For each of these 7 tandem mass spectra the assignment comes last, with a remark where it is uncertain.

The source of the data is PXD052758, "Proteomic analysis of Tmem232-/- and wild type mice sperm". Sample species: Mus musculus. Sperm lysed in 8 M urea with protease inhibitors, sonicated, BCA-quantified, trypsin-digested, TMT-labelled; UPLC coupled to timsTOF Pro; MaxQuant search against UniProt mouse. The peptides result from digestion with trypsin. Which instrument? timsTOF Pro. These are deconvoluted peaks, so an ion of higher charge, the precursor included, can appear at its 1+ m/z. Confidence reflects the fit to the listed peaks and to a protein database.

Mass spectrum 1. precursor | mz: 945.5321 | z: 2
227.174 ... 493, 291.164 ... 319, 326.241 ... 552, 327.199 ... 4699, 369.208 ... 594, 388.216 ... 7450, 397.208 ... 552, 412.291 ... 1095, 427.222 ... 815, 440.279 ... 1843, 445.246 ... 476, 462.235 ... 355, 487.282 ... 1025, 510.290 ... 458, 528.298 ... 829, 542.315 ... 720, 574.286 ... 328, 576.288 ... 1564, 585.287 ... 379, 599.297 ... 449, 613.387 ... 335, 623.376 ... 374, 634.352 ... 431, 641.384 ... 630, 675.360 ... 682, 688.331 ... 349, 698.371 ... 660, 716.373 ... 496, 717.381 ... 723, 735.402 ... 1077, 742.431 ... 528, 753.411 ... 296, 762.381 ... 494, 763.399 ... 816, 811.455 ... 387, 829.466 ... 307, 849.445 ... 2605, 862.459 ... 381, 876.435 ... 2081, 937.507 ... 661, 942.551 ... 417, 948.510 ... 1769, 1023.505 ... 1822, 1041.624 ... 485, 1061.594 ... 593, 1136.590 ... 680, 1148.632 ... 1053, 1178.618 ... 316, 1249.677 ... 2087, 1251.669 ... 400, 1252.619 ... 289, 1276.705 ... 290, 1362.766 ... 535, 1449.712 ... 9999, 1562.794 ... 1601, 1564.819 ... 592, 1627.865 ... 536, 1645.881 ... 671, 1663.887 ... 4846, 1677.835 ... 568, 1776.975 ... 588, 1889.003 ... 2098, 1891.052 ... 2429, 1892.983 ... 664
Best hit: ILVN(deam)SITSLVNTFVPSGK
Estimated confidence: 0.90
Other contenders: none close
Error: -0.7 ppm | Share of listed intensity explained: 50% | Species: Mus musculus
Peak annotations:
227.174 ... 493 "b(2)", 291.164 ... 319 "y(3)", 326.241 ... 552 "b(3)", 327.199 ... 4699 "LVN internal", 369.208 ... 594 "none", 388.216 ... 7450 "y(4)", 397.208 ... 552 "none", 412.291 ... 1095 "none", 427.222 ... 815 "none", 440.279 ... 1843 "none", 445.246 ... 476 "TFVP internal", 462.235 ... 355 "VNTF internal", 487.282 ... 1025 "y(5)", 510.290 ... 458 "b(5)-H2O", 528.298 ... 829 "b(5)", 542.315 ... 720 "none", 574.286 ... 328 "none", 576.288 ... 1564 "none", 585.287 ... 379 "none", 599.297 ... 449 "none", 613.387 ... 335 "a(6)", 623.376 ... 374 "b(6)-H2O", 634.352 ... 431 "y(6)", 641.384 ... 630 "b(6)", 675.360 ... 682 "none", 688.331 ... 349 "none", 698.371 ... 660 "none", 716.373 ... 496 "none", 717.381 ... 723 "y(7)-H2O", 735.402 ... 1077 "y(7)", 742.431 ... 528 "b(7)", 753.411 ... 296 "none", 762.381 ... 494 "none", 763.399 ... 816 "none", 811.455 ... 387 "b(8)-H2O", 829.466 ... 307 "b(8)", 849.445 ... 2605 "y(8)", 862.459 ... 381 "none", 876.435 ... 2081 "none", 937.507 ... 661 "none", 942.551 ... 417 "b(9)", 948.510 ... 1769 "y(9)", 1023.505 ... 1822 "none", 1041.624 ... 485 "b(10)", 1061.594 ... 593 "y(10)", 1136.590 ... 680 "none", 1148.632 ... 1053 "y(11)", 1178.618 ... 316 "none", 1249.677 ... 2087 "y(12)", 1251.669 ... 400 "none", 1252.619 ... 289 "none", 1276.705 ... 290 "none", 1362.766 ... 535 "y(13)", 1449.712 ... 9999 "none", 1562.794 ... 1601 "none", 1564.819 ... 592 "y(15)", 1627.865 ... 536 "none", 1645.881 ... 671 "y(16)-H2O", 1663.887 ... 4846 "y(16)", 1677.835 ... 568 "none", 1776.975 ... 588 "y(17)", 1889.003 ... 2098 "none", 1891.052 ... 2429 "none", 1892.983 ... 664 "none"

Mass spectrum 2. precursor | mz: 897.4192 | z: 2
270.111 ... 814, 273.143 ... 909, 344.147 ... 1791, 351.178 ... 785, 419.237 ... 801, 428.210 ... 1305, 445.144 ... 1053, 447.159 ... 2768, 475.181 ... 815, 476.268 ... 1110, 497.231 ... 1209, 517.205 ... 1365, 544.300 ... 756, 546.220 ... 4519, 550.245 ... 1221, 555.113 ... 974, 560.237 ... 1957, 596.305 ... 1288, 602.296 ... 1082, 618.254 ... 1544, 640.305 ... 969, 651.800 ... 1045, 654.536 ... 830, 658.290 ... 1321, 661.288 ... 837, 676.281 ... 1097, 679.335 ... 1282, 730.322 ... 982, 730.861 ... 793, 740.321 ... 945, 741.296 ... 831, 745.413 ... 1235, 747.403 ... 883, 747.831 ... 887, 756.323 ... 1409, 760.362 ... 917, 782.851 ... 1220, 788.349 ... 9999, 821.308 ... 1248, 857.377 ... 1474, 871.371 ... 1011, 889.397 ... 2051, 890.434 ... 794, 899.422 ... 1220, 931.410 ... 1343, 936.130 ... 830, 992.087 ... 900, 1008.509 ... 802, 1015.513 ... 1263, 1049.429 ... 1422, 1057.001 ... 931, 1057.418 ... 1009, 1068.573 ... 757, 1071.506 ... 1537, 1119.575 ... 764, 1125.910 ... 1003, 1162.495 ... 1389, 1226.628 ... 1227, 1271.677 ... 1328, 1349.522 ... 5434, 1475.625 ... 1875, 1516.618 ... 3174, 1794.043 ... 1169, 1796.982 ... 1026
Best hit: VEDMAELTC(cam)LNEASVL
Estimated confidence: 0.99
Other contenders: none close
Error: +0.9 ppm | Share of listed intensity explained: 28% | Cleavage: one end was not made by the enzyme
Peak annotations:
270.111 ... 814 "none", 273.143 ... 909 "none", 344.147 ... 1791 "b(3)", 351.178 ... 785 "none", 419.237 ... 801 "none", 428.210 ... 1305 "none", 445.144 ... 1053 "none", 447.159 ... 2768 "none", 475.181 ... 815 "b(4)", 476.268 ... 1110 "none", 497.231 ... 1209 "none", 517.205 ... 1365 "C(cam)LNE internal", 544.300 ... 756 "none", 546.220 ... 4519 "b(5)", 550.245 ... 1221 "none", 555.113 ... 974 "none", 560.237 ... 1957 "none", 596.305 ... 1288 "none", 602.296 ... 1082 "none", 618.254 ... 1544 "none", 640.305 ... 969 "none", 651.800 ... 1045 "none", 654.536 ... 830 "none", 658.290 ... 1321 "none", 661.288 ... 837 "none", 676.281 ... 1097 "none", 679.335 ... 1282 "none", 730.322 ... 982 "none", 730.861 ... 793 "none", 740.321 ... 945 "none", 741.296 ... 831 "none", 745.413 ... 1235 "y(7)", 747.403 ... 883 "none", 747.831 ... 887 "none", 756.323 ... 1409 "none", 760.362 ... 917 "none", 782.851 ... 1220 "none", 788.349 ... 9999 "b(7)", 821.308 ... 1248 "none", 857.377 ... 1474 "none", 871.371 ... 1011 "b(8)-H2O", 889.397 ... 2051 "b(8)", 890.434 ... 794 "none", 899.422 ... 1220 "none", 931.410 ... 1343 "none", 936.130 ... 830 "none", 992.087 ... 900 "none", 1008.509 ... 802 "none", 1015.513 ... 1263 "none", 1049.429 ... 1422 "b(9)", 1057.001 ... 931 "none", 1057.418 ... 1009 "none", 1068.573 ... 757 "none", 1071.506 ... 1537 "none", 1119.575 ... 764 "y(10)", 1125.910 ... 1003 "none", 1162.495 ... 1389 "b(10)", 1226.628 ... 1227 "none", 1271.677 ... 1328 "none", 1349.522 ... 5434 "none", 1475.625 ... 1875 "none", 1516.618 ... 3174 "none", 1794.043 ... 1169 "none", 1796.982 ... 1026 "none"

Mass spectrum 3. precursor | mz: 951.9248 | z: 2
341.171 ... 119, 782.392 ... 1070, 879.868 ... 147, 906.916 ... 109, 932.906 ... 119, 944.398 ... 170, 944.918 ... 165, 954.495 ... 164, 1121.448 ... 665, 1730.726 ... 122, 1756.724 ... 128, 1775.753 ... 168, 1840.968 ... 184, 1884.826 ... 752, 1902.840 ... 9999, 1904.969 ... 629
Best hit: no confident match

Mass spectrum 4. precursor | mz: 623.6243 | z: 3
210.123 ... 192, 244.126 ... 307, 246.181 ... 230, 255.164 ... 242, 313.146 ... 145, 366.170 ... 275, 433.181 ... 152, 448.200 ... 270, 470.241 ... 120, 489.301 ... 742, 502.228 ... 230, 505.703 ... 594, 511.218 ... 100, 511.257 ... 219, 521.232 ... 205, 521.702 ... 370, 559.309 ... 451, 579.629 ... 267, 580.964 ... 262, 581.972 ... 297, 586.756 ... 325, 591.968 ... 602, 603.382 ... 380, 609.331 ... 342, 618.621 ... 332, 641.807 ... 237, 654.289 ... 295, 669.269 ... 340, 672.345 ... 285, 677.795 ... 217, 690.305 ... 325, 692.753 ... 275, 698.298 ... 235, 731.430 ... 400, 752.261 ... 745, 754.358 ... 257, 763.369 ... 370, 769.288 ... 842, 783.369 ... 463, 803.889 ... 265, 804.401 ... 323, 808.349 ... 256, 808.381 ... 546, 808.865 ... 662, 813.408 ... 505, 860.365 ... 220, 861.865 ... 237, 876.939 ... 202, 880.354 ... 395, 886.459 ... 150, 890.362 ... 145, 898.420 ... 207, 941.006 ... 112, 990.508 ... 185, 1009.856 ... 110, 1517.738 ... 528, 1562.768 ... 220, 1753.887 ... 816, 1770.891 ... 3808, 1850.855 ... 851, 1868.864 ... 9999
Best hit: RPSES(ph)DKEEELDKVK
Estimated confidence: 0.70
Other contenders: RPS(ph)ESDKEEELDKVK (0.15)
Species: Mus musculus
Peak annotations for the first candidate:
210.123 ... 192 "none", 244.126 ... 307 "none", 246.181 ... 230 "y(2)", 255.164 ... 242 "none", 313.146 ... 145 "none", 366.170 ... 275 "none", 433.181 ... 152 "none", 448.200 ... 270 "none", 470.241 ... 120 "b(4)", 489.301 ... 742 "y(4)", 502.228 ... 230 "none", 505.703 ... 594 "none", 511.218 ... 100 "none", 511.257 ... 219 "none", 521.232 ... 205 "none", 521.702 ... 370 "none", 559.309 ... 451 "y(9) 2+", 579.629 ... 267 "none", 580.964 ... 262 "none", 581.972 ... 297 "none", 586.756 ... 325 "none", 591.968 ... 602 "none", 603.382 ... 380 "none", 609.331 ... 342 "none", 618.621 ... 332 "none", 641.807 ... 237 "b(11)-H3PO4 2+", 654.289 ... 295 "b(6)-H3PO4", 669.269 ... 340 "none", 672.345 ... 285 "none", 677.795 ... 217 "none", 690.305 ... 325 "none", 692.753 ... 275 "none", 698.298 ... 235 "none", 731.430 ... 400 "y(6)", 752.261 ... 745 "b(6)", 754.358 ... 257 "none", 763.369 ... 370 "b(13)-H3PO4 2+", 769.288 ... 842 "none", 783.369 ... 463 "none", 803.889 ... 265 "none", 804.401 ... 323 "none", 808.349 ... 256 "y(13) 2+", 808.381 ... 546 "none", 808.865 ... 662 "none", 813.408 ... 505 "none", 860.365 ... 220 "none", 861.865 ... 237 "none", 876.939 ... 202 "none", 880.354 ... 395 "b(7)", 886.459 ... 150 "none", 890.362 ... 145 "none", 898.420 ... 207 "none", 941.006 ... 112 "none", 990.508 ... 185 "none", 1009.856 ... 110 "none", 1517.738 ... 528 "y(13)-H3PO4", 1562.768 ... 220 "none", 1753.887 ... 816 "none", 1770.891 ... 3808 "none", 1850.855 ... 851 "none", 1868.864 ... 9999 "p"

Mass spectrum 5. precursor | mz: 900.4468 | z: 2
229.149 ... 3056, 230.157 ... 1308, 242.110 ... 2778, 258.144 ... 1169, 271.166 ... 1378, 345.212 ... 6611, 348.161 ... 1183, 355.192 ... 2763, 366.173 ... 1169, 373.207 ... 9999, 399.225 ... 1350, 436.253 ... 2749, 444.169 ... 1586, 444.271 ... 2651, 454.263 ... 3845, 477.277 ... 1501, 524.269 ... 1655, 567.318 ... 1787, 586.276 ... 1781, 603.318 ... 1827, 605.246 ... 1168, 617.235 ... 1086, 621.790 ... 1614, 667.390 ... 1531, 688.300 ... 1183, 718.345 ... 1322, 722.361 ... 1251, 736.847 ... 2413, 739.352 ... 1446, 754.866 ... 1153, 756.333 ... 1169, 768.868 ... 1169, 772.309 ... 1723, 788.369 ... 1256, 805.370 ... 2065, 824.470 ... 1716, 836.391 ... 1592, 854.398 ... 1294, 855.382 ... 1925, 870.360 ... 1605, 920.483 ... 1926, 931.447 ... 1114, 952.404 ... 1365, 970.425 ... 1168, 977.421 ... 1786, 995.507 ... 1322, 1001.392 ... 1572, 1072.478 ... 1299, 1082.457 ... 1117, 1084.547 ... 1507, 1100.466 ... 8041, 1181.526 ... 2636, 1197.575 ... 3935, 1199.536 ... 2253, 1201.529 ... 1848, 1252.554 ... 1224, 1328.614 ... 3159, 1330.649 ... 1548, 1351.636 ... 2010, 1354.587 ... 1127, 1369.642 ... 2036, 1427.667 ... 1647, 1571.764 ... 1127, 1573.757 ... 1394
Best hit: TTGIVMDSGDGVTHTVPI
Estimated confidence: 0.99
Other contenders: none close
Error: +1.1 ppm | Share of listed intensity explained: 39% | Cleavage: one end was not made by the enzyme
Peak annotations:
229.149 ... 3056 "none", 230.157 ... 1308 "none", 242.110 ... 2778 "b(3)-H2O", 258.144 ... 1169 "GVT internal", 271.166 ... 1378 "none", 345.212 ... 6611 "a(4)", 348.161 ... 1183 "none", 355.192 ... 2763 "b(4)-H2O", 366.173 ... 1169 "none", 373.207 ... 9999 "b(4)", 399.225 ... 1350 "none", 436.253 ... 2749 "none", 444.169 ... 1586 "none", 444.271 ... 2651 "none", 454.263 ... 3845 "b(5)-H2O", 477.277 ... 1501 "none", 524.269 ... 1655 "none", 567.318 ... 1787 "none", 586.276 ... 1781 "none", 603.318 ... 1827 "b(6)", 605.246 ... 1168 "none", 617.235 ... 1086 "none", 621.790 ... 1614 "none", 667.390 ... 1531 "y(6)", 688.300 ... 1183 "none", 718.345 ... 1322 "b(7)", 722.361 ... 1251 "none", 736.847 ... 2413 "b(15) 2+", 739.352 ... 1446 "none", 754.866 ... 1153 "none", 756.333 ... 1169 "none", 768.868 ... 1169 "none", 772.309 ... 1723 "none", 788.369 ... 1256 "none", 805.370 ... 2065 "b(8)", 824.470 ... 1716 "none", 836.391 ... 1592 "none", 854.398 ... 1294 "none", 855.382 ... 1925 "none", 870.360 ... 1605 "none", 920.483 ... 1926 "y(9)-H2O", 931.447 ... 1114 "none", 952.404 ... 1365 "none", 970.425 ... 1168 "none", 977.421 ... 1786 "b(10)", 995.507 ... 1322 "y(10)", 1001.392 ... 1572 "none", 1072.478 ... 1299 "none", 1082.457 ... 1117 "none", 1084.547 ... 1507 "none", 1100.466 ... 8041 "none", 1181.526 ... 2636 "none", 1197.575 ... 3935 "y(12)", 1199.536 ... 2253 "none", 1201.529 ... 1848 "none", 1252.554 ... 1224 "none", 1328.614 ... 3159 "y(13)", 1330.649 ... 1548 "none", 1351.636 ... 2010 "none", 1354.587 ... 1127 "none", 1369.642 ... 2036 "none", 1427.667 ... 1647 "y(14)", 1571.764 ... 1127 "b(16)", 1573.757 ... 1394 "none"

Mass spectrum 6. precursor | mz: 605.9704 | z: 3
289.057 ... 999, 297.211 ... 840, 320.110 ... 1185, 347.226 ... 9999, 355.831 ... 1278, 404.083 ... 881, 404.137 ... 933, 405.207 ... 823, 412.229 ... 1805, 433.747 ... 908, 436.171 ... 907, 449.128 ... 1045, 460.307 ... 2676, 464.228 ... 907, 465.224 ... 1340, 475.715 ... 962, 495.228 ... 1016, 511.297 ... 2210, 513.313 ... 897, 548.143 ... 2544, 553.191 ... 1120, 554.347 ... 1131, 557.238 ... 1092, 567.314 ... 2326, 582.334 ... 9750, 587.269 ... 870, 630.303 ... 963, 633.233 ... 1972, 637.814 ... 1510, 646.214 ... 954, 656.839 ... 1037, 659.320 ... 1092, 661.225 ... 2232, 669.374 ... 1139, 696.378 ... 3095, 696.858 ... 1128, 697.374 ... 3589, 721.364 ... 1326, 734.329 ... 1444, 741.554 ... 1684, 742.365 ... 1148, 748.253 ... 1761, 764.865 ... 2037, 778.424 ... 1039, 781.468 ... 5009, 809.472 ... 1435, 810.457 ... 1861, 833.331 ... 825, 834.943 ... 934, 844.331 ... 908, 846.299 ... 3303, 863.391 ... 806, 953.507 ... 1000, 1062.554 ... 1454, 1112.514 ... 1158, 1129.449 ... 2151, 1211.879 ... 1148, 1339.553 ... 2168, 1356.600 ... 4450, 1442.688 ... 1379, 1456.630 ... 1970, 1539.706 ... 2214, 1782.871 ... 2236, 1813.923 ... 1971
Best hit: RAPSVANIGSHC(triox)DLSLK
Estimated confidence: 0.85
Other contenders: none close
Error: -2.8 ppm | Share of listed intensity explained: 43% | Species: Mus musculus
Peak annotations:
289.057 ... 999 "none", 297.211 ... 840 "none", 320.110 ... 1185 "none", 347.226 ... 9999 "y(3)", 355.831 ... 1278 "none", 404.083 ... 881 "HC(triox)D internal", 404.137 ... 933 "none", 405.207 ... 823 "none", 412.229 ... 1805 "b(4)", 433.747 ... 908 "b(9) 2+", 436.171 ... 907 "none", 449.128 ... 1045 "none", 460.307 ... 2676 "y(4)", 464.228 ... 907 "none", 465.224 ... 1340 "none", 475.715 ... 962 "y(8) 2+", 495.228 ... 1016 "y(9)-H2O 2+", 511.297 ... 2210 "b(5)", 513.313 ... 897 "none", 548.143 ... 2544 "none", 553.191 ... 1120 "none", 554.347 ... 1131 "none", 557.238 ... 1092 "none", 567.314 ... 2326 "none", 582.334 ... 9750 "b(6)", 587.269 ... 870 "none", 630.303 ... 963 "none", 633.233 ... 1972 "none", 637.814 ... 1510 "none", 646.214 ... 954 "none", 656.839 ... 1037 "none", 659.320 ... 1092 "none", 661.225 ... 2232 "none", 669.374 ... 1139 "none", 696.378 ... 3095 "b(7)", 696.858 ... 1128 "none", 697.374 ... 3589 "none", 721.364 ... 1326 "none", 734.329 ... 1444 "none", 741.554 ... 1684 "none", 742.365 ... 1148 "none", 748.253 ... 1761 "none", 764.865 ... 2037 "none", 778.424 ... 1039 "none", 781.468 ... 5009 "a(8)", 809.472 ... 1435 "b(8)", 810.457 ... 1861 "none", 833.331 ... 825 "none", 834.943 ... 934 "none", 844.331 ... 908 "none", 846.299 ... 3303 "none", 863.391 ... 806 "y(7)", 953.507 ... 1000 "b(10)", 1062.554 ... 1454 "none", 1112.514 ... 1158 "none", 1129.449 ... 2151 "none", 1211.879 ... 1148 "none", 1339.553 ... 2168 "b(13)-NH3", 1356.600 ... 4450 "b(13)", 1442.688 ... 1379 "none", 1456.630 ... 1970 "none", 1539.706 ... 2214 "b(15)-NH3", 1782.871 ... 2236 "none", 1813.923 ... 1971 "none"

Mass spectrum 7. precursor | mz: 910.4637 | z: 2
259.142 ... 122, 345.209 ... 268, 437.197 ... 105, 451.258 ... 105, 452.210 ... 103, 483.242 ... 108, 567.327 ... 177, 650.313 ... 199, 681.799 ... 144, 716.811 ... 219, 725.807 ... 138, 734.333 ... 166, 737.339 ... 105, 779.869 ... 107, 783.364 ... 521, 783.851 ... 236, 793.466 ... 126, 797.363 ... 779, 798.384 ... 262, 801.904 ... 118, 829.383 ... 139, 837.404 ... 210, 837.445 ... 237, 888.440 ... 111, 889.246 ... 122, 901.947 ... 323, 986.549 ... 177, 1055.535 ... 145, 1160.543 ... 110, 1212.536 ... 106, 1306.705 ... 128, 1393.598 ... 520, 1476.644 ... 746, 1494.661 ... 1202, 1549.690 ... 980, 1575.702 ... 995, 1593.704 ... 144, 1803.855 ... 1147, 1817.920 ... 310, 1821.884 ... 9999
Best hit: VSLDVNHFAPEELTVK plus a sodium ion in place of a proton (+21.982 Da), site not determined
Estimated confidence: 0.40
Other contenders: none close
Peak annotations:
259.142 ... 122 "none", 345.209 ... 268 "none", 437.197 ... 105 "none", 451.258 ... 105 "none", 452.210 ... 103 "none", 483.242 ... 108 "b(9)-H2O 2+", 567.327 ... 177 "none", 650.313 ... 199 "none", 681.799 ... 144 "none", 716.811 ... 219 "none", 725.807 ... 138 "none", 734.333 ... 166 "none", 737.339 ... 105 "b(13) 2+", 779.869 ... 107 "none", 783.364 ... 521 "none", 783.851 ... 236 "none", 793.466 ... 126 "none", 797.363 ... 779 "none", 798.384 ... 262 "none", 801.904 ... 118 "none", 829.383 ... 139 "none", 837.404 ... 210 "b(15) 2+", 837.445 ... 237 "y(7)", 888.440 ... 111 "none", 889.246 ... 122 "none", 901.947 ... 323 "p-NH3 2+", 986.549 ... 177 "none", 1055.535 ... 145 "y(9)", 1160.543 ... 110 "none", 1212.536 ... 106 "none", 1306.705 ... 128 "none", 1393.598 ... 520 "none", 1476.644 ... 746 "none", 1494.661 ... 1202 "none", 1549.690 ... 980 "none", 1575.702 ... 995 "none", 1593.704 ... 144 "none", 1803.855 ... 1147 "none", 1817.920 ... 310 "none", 1821.884 ... 9999 "none"